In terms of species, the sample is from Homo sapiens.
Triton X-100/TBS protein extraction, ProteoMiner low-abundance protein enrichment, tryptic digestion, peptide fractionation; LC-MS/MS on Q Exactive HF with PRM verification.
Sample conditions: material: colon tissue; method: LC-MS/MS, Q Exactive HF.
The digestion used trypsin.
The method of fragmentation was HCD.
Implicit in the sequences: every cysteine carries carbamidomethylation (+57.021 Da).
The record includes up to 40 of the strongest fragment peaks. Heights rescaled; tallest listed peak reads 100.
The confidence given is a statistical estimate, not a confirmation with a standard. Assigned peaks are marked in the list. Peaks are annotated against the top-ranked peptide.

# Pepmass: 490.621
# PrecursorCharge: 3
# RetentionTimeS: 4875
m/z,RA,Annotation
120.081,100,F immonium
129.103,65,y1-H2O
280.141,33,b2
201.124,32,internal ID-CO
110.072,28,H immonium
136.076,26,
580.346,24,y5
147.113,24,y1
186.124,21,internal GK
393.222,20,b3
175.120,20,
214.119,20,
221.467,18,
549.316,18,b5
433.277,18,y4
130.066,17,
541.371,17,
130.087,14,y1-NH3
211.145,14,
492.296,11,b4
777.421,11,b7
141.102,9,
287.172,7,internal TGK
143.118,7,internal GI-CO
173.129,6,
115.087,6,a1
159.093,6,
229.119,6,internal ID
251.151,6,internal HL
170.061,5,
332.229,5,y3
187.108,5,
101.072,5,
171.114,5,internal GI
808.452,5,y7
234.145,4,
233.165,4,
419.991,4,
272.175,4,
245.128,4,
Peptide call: [Carbamyl]-VHLVGIDIFTGKK
Confidence: near certain, 99%
Chemical formula: C68H112N18O18
Calculated monoisotopic mass: 1468.8402 Da
Backbone bonds with an ion: 10 of 12
Neutral mass: 1468.841 Da